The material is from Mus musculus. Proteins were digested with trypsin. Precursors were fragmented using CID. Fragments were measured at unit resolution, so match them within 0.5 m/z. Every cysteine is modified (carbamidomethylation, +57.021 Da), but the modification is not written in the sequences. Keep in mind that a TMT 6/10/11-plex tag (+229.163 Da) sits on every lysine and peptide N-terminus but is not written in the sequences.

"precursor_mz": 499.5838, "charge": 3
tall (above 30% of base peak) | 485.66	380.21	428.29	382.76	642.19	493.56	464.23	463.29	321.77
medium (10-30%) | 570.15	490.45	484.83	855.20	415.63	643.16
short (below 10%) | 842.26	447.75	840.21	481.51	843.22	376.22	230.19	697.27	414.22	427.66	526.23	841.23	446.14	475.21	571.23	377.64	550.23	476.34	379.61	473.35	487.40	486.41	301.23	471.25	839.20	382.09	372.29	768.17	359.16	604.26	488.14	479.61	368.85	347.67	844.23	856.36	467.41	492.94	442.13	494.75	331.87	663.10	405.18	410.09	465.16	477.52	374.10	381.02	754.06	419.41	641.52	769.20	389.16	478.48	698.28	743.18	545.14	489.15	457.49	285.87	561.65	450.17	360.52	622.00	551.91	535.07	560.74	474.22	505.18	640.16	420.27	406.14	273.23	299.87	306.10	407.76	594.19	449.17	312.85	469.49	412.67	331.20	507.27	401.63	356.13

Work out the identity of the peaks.
- 359.16: y3
- 446.14: y4
- 642.19: y6
- 321.77: y6^2
- 855.20: b5
- 428.29: b5^2
- 570.15: b8^2
- 493.56: prec-18^3
- 643.16: y6 iso1
- 856.36: b5 iso1

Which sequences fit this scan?
SYNCTPVSSPR
P(correct): 90%

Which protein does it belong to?
Regulatory-associated protein of mTOR (Rptor, Q8K4Q0), residues 359 to 369.

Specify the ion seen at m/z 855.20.
m/z 855.20 is due to b5, that is, the first 5 residues (SYNCT), charge 1+.

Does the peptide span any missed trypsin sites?
No missed sites.